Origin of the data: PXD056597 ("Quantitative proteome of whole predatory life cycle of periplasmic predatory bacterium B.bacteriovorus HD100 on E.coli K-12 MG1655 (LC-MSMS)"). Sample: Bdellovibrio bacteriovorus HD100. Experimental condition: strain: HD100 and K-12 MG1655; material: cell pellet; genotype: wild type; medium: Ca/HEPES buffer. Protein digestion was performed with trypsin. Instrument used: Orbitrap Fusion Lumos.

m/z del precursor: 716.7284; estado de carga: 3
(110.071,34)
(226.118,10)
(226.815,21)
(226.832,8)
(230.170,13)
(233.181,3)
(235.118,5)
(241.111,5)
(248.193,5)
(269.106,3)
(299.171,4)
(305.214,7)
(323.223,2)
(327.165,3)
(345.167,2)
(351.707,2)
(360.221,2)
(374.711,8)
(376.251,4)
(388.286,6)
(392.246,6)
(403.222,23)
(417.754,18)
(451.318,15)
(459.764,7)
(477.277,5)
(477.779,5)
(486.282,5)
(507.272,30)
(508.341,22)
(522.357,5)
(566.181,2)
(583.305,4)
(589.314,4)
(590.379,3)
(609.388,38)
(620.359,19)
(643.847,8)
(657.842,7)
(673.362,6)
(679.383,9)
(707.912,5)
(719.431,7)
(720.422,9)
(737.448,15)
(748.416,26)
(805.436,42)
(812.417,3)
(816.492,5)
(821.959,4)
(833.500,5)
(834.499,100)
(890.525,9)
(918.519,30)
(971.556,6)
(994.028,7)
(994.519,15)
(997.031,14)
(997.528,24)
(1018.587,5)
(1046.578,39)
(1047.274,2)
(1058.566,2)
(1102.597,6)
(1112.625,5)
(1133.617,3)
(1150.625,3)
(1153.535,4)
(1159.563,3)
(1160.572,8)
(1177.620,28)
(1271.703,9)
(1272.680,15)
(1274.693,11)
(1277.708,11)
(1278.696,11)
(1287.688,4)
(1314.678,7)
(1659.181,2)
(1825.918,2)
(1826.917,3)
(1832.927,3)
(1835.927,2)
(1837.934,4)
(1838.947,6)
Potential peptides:
1. [TMTpro]-SDIQGLQMHPQTGK[TMTpro] [near certain]
Modified residues: a TMTpro tag on the N-terminus and a TMTpro tag on K14
Monoisotopic mass: 2147.1654 Da
Matched intensity: 63%
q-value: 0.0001
Protein match: Dipeptidyl anminopeptidase (Bd2519, Q6MK90)
Residues: 278-291
Organism: Bdellovibrio bacteriovorus
Observed mass: 2147.163 Da
Order taken from the database: none
Peak labels:
451.318,y1 +K[TMTpro]
508.341,y2 +G
609.388,y3 +T
737.448,y4 +Q
834.499,y5 +P
417.754,y5^2
971.556,y6 +H
486.282,y6^2
1102.597,y7 +M
392.246,b1 +[TMTpro]-S
507.272,b2 +D
620.359,b3 +I
748.416,b4 +Q
805.436,b5 +G
918.519,b6 +L
1046.578,b7 +Q
1177.620,b8 +M
1314.678,b9 +H
657.842,b9^2
719.431,y4-H2O
720.422,y4-NH3
360.221,y4-H2O^2
816.492,y5-H2O
477.277,y6-H2O^2
890.525,a6
1018.587,a7
226.118,int(PQ)
235.118,int(HP)
241.111,int(MH-CO)
269.106,int(MH)
299.171,int(IQG)
327.165,int(PQT)
110.071,immonium H
305.214,whole tag
477.779,y6-H2O^2+i